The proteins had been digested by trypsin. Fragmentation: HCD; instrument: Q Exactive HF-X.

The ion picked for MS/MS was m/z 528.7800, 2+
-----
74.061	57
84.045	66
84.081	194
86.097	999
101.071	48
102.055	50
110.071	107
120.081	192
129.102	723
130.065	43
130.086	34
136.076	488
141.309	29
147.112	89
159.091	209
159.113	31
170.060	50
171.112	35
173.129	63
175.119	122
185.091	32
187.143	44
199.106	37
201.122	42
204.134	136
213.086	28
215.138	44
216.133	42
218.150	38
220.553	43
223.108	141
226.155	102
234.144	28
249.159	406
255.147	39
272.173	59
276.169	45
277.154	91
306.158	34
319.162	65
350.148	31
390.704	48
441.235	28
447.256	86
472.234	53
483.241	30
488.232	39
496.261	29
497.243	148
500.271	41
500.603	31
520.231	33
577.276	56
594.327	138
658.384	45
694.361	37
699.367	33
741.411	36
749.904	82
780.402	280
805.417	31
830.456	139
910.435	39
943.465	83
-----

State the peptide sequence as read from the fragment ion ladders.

For precursor m/z 528.7800 and charge 2+: neutral mass 1055.545 Da.

Reading the y ions from the C-terminus, with water plus a proton (19.018) as the start:
y1 147.112: +128.094 = K
y2 204.134: +57.022 = G
y3 319.162: +115.028 = D
y4 447.256: +128.094 = K
y5 594.327: +147.071 = F
y6 780.402: +186.075 = W
y7 943.465: +163.063 = Y
From the final y ion to the full peptide (MH+): 113.09 = L/I

We match the spectrum to IYWFKDGK, calculated mass 1055.544 Da. The mass differences alone cannot distinguish L from I.

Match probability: 99%
Peaks accounted for: y1 (147.112), y2 (204.134), y3 (319.162), y4 (447.256), y5 (594.327), y6 (780.402), y6++ (390.704), y7 (943.465), y7++ (472.234), b2 (277.154), y1-H2O (129.102), y1-NH3 (130.086), a2 (249.159), int. FK (276.169), int. YW (350.148), int. WFKD (577.276), immonium K-NH3 (84.081), immonium L/I (86.097), immonium F (120.081), immonium Y (136.076), immonium W (159.091)